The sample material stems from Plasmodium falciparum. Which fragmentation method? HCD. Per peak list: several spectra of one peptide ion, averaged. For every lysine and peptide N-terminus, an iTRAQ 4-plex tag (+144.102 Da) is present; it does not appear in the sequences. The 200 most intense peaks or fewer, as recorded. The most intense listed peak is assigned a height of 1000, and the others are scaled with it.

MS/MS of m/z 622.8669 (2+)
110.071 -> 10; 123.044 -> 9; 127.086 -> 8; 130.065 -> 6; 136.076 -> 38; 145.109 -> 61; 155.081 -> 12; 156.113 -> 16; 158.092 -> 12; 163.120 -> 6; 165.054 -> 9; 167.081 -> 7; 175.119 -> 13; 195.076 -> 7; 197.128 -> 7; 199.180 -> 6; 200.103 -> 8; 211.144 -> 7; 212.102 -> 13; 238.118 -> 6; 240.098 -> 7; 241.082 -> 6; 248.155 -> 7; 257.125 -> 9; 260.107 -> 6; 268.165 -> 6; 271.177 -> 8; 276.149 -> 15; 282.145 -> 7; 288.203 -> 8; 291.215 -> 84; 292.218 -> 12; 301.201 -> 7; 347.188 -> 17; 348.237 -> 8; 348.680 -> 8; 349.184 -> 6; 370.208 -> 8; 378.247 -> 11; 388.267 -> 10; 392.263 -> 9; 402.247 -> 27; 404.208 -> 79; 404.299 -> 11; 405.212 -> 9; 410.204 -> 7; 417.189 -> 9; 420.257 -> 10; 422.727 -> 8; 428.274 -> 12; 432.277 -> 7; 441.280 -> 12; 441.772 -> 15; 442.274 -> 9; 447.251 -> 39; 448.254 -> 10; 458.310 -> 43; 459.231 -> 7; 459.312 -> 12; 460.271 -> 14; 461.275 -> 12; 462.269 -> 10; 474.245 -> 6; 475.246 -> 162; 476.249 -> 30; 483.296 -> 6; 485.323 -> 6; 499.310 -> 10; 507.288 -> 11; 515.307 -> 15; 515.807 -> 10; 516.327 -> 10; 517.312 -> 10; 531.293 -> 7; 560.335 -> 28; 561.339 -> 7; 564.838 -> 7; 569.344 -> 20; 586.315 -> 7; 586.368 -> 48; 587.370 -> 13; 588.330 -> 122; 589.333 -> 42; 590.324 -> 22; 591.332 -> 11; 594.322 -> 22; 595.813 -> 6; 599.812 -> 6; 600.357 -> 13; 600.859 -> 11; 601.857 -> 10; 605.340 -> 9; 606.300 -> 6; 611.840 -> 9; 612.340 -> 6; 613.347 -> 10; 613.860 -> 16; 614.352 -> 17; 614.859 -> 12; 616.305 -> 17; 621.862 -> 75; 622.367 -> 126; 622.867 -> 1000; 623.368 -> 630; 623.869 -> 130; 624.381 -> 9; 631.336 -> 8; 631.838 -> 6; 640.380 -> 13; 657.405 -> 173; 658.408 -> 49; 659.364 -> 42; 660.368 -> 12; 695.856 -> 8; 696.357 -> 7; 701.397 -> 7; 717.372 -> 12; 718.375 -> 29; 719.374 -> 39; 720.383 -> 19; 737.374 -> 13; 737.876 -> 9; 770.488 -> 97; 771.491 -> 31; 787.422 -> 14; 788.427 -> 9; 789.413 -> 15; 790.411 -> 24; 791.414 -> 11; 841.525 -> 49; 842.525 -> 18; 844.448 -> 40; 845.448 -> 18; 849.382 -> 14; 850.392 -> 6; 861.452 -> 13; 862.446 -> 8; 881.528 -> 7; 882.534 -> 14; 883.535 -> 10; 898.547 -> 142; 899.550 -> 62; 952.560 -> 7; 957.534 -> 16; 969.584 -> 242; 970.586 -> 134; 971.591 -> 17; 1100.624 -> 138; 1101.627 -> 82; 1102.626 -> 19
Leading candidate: MAGAIAQGLIR - confident, 99%
Matched intensity: 72%
Labelled peaks: {"175.119": "y1", "288.203": "y2", "458.310": "y4", "586.368": "y5", "657.405": "y6", "770.488": "y7", "841.525": "y8", "898.547": "y9", "969.584": "y10", "276.149": "b1", "347.188": "b2", "404.208": "b3", "475.246": "b4", "588.330": "b5", "659.364": "b6", "787.422": "b7", "844.448": "b8", "957.534": "b9", "158.092": "y1-NH3", "271.177": "y2-NH3", "441.280": "y4-NH3", "569.344": "y5-NH3", "640.380": "y6-NH3", "881.528": "y9-NH3", "952.560": "y10-NH3", "248.155": "a1", "447.251": "a4", "560.335": "a5", "613.860": "p-H2O++", "614.352": "p-NH3++", "622.867": "p++", "200.103": "internal AQ", "257.125": "internal AQG", "370.208": "internal IAQG", "145.109": "whole tag", "405.212": "b3 iso1", "448.254": "a4 iso1", "459.312": "y4 iso1", "476.249": "b4 iso1", "561.339": "a5 iso1", "587.370": "y5 iso1", "589.333": "b5 iso1", "614.859": "p-NH3++ iso1", "623.368": "p++ iso1", "623.869": "p++ iso2", "624.381": "p++ iso3", "658.408": "y6 iso1", "660.368": "b6 iso1", "771.491": "y7 iso1", "788.427": "b7 iso1", "842.525": "y8 iso1", "845.448": "b8 iso1", "899.550": "y9 iso1", "970.586": "y10 iso1", "971.591": "y10 iso2"}